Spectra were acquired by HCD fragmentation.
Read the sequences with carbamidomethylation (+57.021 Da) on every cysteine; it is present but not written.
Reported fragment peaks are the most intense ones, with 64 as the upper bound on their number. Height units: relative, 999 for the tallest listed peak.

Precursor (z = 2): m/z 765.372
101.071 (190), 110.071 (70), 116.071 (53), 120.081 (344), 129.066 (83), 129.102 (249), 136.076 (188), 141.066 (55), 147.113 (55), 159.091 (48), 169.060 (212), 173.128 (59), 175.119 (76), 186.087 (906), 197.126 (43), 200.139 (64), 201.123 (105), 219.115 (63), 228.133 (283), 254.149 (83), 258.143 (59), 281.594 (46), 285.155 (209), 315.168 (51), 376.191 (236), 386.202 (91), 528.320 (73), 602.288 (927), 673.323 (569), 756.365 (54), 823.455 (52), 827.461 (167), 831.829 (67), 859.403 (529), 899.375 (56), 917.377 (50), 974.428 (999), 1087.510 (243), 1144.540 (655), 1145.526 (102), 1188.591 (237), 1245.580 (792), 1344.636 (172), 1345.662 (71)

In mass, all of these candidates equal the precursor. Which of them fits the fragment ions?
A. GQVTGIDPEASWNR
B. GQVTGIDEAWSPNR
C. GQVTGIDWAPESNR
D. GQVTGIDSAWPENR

The answer is C.

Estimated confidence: 99%
Fragment assignments:
  175.12 y1
  376.19 y3
  602.29 y5
  673.32 y6
  859.40 y7
  974.43 y8
  1087.51 y9
  1144.54 y10
  1245.58 y11
  1344.64 y12
  186.09 b2
  285.16 b3
  386.20 b4
  169.06 b2-NH3
  756.37 p-H2O++
  173.13 internal VT-CO
  200.14 internal QV-CO
  201.12 internal VT
  228.13 internal QV
  258.14 internal VTG
  101.07 immonium Q
  159.09 immonium W